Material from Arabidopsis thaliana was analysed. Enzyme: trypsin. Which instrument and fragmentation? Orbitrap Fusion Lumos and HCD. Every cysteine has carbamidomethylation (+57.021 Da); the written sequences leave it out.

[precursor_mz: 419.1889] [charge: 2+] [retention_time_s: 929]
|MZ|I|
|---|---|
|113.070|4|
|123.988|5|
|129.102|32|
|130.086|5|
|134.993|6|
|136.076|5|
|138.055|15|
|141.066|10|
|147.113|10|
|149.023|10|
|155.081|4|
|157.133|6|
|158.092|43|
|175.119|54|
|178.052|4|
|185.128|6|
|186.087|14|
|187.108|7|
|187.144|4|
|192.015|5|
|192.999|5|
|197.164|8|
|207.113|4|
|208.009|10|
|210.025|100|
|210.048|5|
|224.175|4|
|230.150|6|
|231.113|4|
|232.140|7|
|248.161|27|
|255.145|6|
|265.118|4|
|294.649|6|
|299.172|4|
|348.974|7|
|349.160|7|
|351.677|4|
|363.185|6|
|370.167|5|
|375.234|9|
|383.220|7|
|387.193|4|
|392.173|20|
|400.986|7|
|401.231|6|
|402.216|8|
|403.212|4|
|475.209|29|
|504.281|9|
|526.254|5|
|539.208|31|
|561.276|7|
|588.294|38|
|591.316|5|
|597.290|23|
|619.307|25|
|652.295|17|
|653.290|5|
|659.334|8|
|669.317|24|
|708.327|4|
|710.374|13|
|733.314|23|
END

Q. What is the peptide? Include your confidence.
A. NALM[+15.9949]CGR
Reliability: 0.99
Next best: none in contention

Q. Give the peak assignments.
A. y(1) 175.12; a(2) 158.09; y(5)-CH4SO 588.29; y(4) 539.21; y(4)-CH4SO 475.21; y(3) 392.17; y(5) 652.30; b(2) 186.09; y(6)-CH4SO 659.33; y(2) 232.14; b(3) 299.17; precursor-CH4SO++ 387.19

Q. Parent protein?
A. At4g22010 (SKS4, O65449), residues 526 to 532; number of other genes with the same peptide: 1.

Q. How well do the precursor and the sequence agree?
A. theoretical_mz=419.1889; error=-0.1 ppm.